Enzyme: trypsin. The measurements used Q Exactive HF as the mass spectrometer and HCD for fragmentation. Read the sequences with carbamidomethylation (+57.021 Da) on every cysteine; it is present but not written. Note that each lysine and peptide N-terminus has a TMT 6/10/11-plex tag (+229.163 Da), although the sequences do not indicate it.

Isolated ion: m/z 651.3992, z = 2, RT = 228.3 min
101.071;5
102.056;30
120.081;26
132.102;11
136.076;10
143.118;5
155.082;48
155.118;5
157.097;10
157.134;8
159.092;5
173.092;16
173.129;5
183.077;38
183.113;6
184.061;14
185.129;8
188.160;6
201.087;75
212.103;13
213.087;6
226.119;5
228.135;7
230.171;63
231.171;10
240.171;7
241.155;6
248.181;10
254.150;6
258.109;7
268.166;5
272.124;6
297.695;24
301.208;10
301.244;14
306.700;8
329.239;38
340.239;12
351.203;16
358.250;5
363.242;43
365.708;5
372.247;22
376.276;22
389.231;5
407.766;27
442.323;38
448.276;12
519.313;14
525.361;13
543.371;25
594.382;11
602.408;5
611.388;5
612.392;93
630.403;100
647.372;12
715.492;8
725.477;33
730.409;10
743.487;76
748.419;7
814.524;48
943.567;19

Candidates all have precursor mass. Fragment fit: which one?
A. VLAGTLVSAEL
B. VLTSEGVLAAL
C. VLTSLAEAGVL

Option C, VLTSLAEAGVL.

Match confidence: confident, 99%
Fragment ions: 132.102 -> y1, 231.171 -> y2, 329.239 -> b1, 442.323 -> b2, 543.371 -> b3, 630.403 -> b4, 743.487 -> b5, 814.524 -> b6, 943.567 -> b7, 525.361 -> b3-H2O, 612.392 -> b4-H2O, 725.477 -> b5-H2O, 301.244 -> a1, 602.408 -> a4, 715.492 -> a5, 157.097 -> int(GV), 157.134 -> int(LA-CO), 173.092 -> int(AE-CO), 183.077 -> int(AE-H2O), 185.129 -> int(LA), 201.087 -> int(AE), 228.135 -> int(AGV), 258.109 -> int(EAG), 272.124 -> int(AEA), 102.056 -> imm E, 230.171 -> intact tag